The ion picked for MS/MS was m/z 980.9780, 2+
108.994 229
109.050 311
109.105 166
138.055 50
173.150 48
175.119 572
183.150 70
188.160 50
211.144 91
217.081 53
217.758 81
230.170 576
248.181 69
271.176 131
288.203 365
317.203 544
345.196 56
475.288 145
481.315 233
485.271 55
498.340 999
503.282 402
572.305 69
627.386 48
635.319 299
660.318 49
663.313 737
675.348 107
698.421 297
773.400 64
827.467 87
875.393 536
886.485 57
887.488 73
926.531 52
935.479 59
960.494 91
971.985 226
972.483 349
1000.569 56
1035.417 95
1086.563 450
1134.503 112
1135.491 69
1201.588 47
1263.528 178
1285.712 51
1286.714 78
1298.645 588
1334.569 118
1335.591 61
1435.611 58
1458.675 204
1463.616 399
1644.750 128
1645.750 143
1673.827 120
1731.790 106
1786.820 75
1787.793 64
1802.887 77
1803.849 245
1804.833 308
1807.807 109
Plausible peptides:
1. (+229.16)-SWC(+57.02)PDC(+57.02)VEAEPIIR | 0.99
Molecular formula: C82[13C]4H134N21[15N]O26S2 | Precursor error: +1.5 ppm
Interpreted peaks:
108.994 229 none
109.050 311 none
109.105 166 none
138.055 50 none
173.150 48 none
175.119 572 y1
183.150 70 PI-CO internal
188.160 50 none
211.144 91 PI internal
217.081 53 none
217.758 81 none
230.170 576 whole tag
248.181 69 none
271.176 131 y2-NH3
288.203 365 y2
317.203 544 b1
345.196 56 none
475.288 145 a2
481.315 233 y4-NH3
485.271 55 b2-H2O
498.340 999 y4
503.282 402 b2
572.305 69 none
627.386 48 y5
635.319 299 a3
660.318 49 none
663.313 737 b3
675.348 107 none
698.421 297 y6
773.400 64 none
827.467 87 y7
875.393 536 b5
886.485 57 none
887.488 73 none
926.531 52 y8
935.479 59 none
960.494 91 none
971.985 226 none
972.483 349 none
1000.569 56 none
1035.417 95 b6
1086.563 450 y9
1134.503 112 b7
1135.491 69 none
1201.588 47 y10
1263.528 178 b8
1285.712 51 none
1286.714 78 none
1298.645 588 y11
1334.569 118 b9
1335.591 61 none
1435.611 58 a10
1458.675 204 y12
1463.616 399 b10
1644.750 128 y13
1645.750 143 y13 isotope
1673.827 120 none
1731.790 106 none
1786.820 75 none
1787.793 64 none
1802.887 77 none
1803.849 245 none
1804.833 308 none
1807.807 109 none
Looks chimeric with: (+229.16)-DNSNIILLGDSQGDLR, charge 2, m/z 980.02; its peaks: b4 660.318, y6 675.348, b5 773.400, b6 886.485

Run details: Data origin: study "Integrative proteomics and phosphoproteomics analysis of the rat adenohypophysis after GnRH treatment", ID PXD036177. The specimen is from Rattus norvegicus. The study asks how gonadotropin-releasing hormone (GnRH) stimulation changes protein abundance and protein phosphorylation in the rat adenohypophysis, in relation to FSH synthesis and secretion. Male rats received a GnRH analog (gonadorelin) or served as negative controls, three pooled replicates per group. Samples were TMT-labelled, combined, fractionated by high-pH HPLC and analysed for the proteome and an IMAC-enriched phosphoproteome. Sample details: material: adenohypophysis; multiplexed conditions: negative control and GnRH (gonadorelin) treated. The protease here was trypsin. Mass spectrometer: Q Exactive HF. Fragmentation method: HCD.